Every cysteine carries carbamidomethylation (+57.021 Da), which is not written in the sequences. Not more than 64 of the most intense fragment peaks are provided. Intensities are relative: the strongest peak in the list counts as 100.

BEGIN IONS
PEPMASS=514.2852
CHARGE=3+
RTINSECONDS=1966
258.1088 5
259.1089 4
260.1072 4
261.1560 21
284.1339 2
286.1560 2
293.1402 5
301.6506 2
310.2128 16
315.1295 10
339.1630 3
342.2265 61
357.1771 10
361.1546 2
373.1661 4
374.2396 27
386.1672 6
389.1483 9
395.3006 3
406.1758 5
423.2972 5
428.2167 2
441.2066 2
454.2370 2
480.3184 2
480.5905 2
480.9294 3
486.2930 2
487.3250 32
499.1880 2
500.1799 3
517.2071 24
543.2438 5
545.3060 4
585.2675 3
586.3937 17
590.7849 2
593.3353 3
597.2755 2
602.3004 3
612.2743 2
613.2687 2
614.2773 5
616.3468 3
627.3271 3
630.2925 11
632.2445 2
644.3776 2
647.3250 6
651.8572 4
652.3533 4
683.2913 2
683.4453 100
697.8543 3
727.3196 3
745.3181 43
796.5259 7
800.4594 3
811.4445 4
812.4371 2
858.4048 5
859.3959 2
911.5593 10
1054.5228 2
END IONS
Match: MAGEQIDIPVIIGGK [99%]
Elemental formula: C68H117N17O21S; Calculated monoisotopic mass: 1539.8331 Da; Mass error: +0.5 ppm; Explained intensity: 80%; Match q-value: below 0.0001; Source protein: L-glutamate gamma-semialdehyde dehydrogenase (pruA, Q1CZZ5); Residues: 36-50; Precursor neutral mass: 1539.834 Da; Order not fixed by the main ion series: M1-G3, G13-K15
Peak assignments:
258.1088  internal-EQ
260.1072  b3
261.1560  y3
310.2128  internal-IPV
315.1295  internal-GEQ
342.2265  y7++
357.1771  internal-QID
361.1546  a4
374.2396  y4
386.1672  internal-AGEQ
389.1483  b4
423.2972  internal-IPVI
428.2167  internal-GEQI
480.3184  internal-PVIIG
487.3250  y5
500.1799  b5-NH3
517.2071  b5
586.3937  y6
602.3004  a6
613.2687  b6-NH3
630.2925  b6
683.4453  y7
745.3181  b7
796.5259  y8
858.4048  b8
911.5593  y9
1054.5228  b10

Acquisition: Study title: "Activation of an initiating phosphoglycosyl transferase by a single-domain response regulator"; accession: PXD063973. Sampled organism(s): Myxococcus xanthus DK 1622. Sample conditions: strain: DK1622 background; material: cells. The sample was digested using trypsin. Fragmentation by HCD; spectra measured on Orbitrap Exploris 480.